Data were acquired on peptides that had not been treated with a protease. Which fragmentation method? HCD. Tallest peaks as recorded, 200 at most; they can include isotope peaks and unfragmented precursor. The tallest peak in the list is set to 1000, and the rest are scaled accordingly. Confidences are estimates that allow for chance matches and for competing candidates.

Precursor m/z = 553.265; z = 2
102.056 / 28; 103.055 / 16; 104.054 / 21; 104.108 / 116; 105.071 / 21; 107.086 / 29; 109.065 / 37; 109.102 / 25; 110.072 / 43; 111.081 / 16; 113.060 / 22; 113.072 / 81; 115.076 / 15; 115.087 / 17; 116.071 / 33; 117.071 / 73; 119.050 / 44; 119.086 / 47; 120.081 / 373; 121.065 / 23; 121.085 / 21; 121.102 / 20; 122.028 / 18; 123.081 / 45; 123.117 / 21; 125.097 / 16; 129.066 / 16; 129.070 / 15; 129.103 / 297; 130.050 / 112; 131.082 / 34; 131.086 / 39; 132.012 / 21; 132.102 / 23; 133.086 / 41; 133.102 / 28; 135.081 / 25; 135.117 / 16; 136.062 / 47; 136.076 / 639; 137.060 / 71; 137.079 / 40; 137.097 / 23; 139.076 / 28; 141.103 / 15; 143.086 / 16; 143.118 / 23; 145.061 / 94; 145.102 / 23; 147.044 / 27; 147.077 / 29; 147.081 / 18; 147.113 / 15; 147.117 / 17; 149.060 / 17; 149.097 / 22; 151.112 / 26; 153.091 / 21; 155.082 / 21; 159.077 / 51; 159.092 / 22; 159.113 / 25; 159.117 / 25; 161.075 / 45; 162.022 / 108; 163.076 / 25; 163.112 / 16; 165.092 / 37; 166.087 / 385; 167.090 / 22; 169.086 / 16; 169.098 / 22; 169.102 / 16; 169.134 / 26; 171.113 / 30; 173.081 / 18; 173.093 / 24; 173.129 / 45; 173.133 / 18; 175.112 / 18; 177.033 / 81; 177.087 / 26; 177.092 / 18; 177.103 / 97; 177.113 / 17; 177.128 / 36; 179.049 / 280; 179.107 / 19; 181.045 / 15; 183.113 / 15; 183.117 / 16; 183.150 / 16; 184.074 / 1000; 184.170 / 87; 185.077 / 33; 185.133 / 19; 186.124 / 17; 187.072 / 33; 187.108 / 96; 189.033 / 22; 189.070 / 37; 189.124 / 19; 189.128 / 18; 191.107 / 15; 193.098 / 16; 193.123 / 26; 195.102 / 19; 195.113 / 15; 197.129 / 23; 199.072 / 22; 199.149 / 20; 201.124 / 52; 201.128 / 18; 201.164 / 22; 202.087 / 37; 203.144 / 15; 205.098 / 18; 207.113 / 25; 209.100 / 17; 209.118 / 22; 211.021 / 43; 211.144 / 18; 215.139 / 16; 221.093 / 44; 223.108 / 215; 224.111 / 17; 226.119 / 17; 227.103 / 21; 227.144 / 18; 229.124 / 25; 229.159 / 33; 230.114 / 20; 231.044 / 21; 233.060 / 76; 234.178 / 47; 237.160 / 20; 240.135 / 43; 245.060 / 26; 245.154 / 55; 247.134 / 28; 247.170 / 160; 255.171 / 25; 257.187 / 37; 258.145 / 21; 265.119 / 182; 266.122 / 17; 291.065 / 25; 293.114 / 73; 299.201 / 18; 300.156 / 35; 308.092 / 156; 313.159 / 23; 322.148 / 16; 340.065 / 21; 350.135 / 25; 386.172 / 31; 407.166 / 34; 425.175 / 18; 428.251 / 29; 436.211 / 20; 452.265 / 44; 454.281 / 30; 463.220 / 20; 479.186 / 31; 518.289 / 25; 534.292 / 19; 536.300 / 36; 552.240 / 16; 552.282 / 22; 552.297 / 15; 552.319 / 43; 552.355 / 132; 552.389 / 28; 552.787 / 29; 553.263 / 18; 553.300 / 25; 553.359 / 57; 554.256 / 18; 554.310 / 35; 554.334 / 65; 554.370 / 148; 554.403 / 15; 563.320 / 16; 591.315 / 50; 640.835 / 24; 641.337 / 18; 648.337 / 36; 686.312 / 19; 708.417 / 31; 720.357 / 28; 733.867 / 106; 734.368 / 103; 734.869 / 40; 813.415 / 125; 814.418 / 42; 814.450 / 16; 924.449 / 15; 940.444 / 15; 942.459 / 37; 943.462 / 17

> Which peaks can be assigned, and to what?
* 166.087 = y1 +F
* 223.108 = y2 +G
* 386.172 = y3 +Y
* 813.415 = y7
* 942.459 = y8 +E
* 293.114 = b2 +YE
* 534.292 = b4 +KL
* 591.315 = b5 +G
* 720.357 = b6 +E
* 940.444 = b8 +YG
* 205.098 = y2-H2O
* 924.449 = y8-H2O
* 463.220 = y8-NH3++
* 265.119 = a2
* 563.320 = a5
* 553.263 = prec++
* 300.156 = int LGE
* 350.135 = int GEY
* 428.251 = int EKLG
* 102.056 = imm(E)
* 120.081 = imm(F)
* 136.076 = imm(Y)
* 121.085 = imm(F) 13C
* 137.079 = imm(Y) 13C
* 167.090 = y1 13C
* 224.111 = y2 13C
* 266.122 = a2 13C
* 814.418 = y7 13C
* 943.462 = y8 13C

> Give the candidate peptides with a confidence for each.
YEKLGEYGF (high, 99%)

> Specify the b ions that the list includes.
b2, b4, b5, b6 and b8.